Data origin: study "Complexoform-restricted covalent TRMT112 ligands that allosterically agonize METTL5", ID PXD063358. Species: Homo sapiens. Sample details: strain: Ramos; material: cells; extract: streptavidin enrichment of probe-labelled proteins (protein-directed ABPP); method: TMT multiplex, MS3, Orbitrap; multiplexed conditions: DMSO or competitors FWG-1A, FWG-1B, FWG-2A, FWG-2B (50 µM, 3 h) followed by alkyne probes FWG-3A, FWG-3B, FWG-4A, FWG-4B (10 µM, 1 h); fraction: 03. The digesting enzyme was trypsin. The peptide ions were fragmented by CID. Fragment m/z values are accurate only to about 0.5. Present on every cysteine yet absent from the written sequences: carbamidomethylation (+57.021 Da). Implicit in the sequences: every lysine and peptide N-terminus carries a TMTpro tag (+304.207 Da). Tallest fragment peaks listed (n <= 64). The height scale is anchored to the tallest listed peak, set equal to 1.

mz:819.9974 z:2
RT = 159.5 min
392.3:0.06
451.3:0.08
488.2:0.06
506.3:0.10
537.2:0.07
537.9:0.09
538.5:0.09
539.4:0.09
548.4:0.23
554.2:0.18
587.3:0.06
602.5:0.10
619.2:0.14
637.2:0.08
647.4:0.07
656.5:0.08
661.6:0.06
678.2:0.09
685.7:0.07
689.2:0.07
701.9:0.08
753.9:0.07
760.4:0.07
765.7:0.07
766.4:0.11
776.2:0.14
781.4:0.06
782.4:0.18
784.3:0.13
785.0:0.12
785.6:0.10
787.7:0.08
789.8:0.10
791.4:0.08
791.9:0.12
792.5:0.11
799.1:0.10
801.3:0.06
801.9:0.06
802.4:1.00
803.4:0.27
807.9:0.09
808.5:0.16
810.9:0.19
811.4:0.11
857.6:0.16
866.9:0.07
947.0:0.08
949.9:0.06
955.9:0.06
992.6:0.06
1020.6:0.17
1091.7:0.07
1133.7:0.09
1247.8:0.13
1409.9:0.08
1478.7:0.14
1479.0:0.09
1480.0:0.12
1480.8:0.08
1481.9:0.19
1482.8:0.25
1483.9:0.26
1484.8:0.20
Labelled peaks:
548.4,y4
647.4,y5
760.4,y6
857.6,y7
1020.6,y8
1133.7,y9
1247.8,y10
392.3,b1
506.3,b2
619.2,b3
782.4,b4
992.6,b6
1091.7,b7
488.2,b2-H2O
810.9,prec-H2O^2+
Leading candidate: SNIYPIVLFIR [99%]
Chemical formula: C73[13C]7H128N16[15N]2O18 | Theoretical neutral mass: 1637.9830 Da | Intensity explained: 22% | Cleavages seen: 7 of 10 | Protein match: Caspase recruitment domain-containing protein 11 (CARD11, Q9BXL7) | Location: 1067-1077 | Species: Homo sapiens | Order taken from the database: L8-R11